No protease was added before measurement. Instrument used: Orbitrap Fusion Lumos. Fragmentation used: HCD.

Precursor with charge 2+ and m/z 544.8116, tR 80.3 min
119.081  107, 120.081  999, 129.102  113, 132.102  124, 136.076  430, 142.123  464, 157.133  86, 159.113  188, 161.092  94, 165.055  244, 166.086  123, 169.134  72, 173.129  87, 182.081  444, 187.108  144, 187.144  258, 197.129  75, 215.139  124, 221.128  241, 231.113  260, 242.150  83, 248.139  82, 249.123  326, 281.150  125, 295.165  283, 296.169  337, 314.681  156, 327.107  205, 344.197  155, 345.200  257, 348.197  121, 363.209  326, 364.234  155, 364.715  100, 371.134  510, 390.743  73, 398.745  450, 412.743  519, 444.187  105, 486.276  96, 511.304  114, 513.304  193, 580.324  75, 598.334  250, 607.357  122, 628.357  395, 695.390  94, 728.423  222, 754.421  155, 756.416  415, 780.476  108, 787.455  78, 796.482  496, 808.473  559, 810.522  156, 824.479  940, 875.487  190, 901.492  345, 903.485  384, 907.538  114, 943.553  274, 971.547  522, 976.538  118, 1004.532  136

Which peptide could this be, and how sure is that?
LLHFSPLVY
Confidence: 99%

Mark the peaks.
120.081 = imm F, 136.076 = imm Y, 182.081 = y1+, 281.150 = y2+, 348.197 = b6++, 364.234 = b3+, 511.304 = b4+, 580.324 = b5-H2O+, 598.334 = b5+, 695.390 = b6+, 780.476 = a7+, 808.473 = b7+, 907.538 = b8+

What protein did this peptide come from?
ATP-binding cassette sub-family A member 6 (ABCA6, Q8N139), residues 228 to 236.

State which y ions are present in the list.
y1 and y2.

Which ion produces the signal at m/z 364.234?
The peak at m/z 364.234 is assigned to b3+, which represents the first 3 residues (LLH), charge 1+.